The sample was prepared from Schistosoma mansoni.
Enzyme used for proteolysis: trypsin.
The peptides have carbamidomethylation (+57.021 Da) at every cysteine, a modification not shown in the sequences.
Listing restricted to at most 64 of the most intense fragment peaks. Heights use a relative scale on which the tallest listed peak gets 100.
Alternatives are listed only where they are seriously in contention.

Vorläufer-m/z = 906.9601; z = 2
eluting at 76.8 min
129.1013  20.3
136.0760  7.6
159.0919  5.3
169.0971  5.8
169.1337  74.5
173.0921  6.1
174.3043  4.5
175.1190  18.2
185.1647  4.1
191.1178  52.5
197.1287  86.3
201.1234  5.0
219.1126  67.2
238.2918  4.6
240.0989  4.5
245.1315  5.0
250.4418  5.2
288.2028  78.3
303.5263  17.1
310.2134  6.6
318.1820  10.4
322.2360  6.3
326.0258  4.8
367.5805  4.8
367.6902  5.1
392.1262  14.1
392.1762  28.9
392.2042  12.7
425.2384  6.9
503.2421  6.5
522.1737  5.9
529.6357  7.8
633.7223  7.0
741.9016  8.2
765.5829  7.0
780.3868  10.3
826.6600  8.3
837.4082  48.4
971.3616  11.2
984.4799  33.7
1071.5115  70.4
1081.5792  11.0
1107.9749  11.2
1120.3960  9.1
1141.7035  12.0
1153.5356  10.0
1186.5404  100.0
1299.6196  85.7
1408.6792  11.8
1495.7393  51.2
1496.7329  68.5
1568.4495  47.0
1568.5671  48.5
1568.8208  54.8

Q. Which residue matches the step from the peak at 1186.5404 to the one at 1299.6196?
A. The gap is 113.0792, which matches leucine or isoleucine (L/I), residue mass 113.0841.

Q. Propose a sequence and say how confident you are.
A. AFVPVIDSFGFETDLR
Confidence: very high

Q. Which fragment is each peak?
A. internal VP-CO (169.1337), y1+ (175.1190), a2+ (191.1178), internal VP (197.1287), b2+ (219.1126), y2+ (288.2028), internal PVI (310.2134), b3+ (318.1820), internal PVID (425.2384), y6+ (780.3868), y7+ (837.4082), y8+ (984.4799), y9+ (1071.5115), y10+ (1186.5404), y11+ (1299.6196), y13+ (1495.7393), y13+ 13C (1496.7329)

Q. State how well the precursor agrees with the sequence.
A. Expected m/z 906.9620; deviation -2.1 ppm.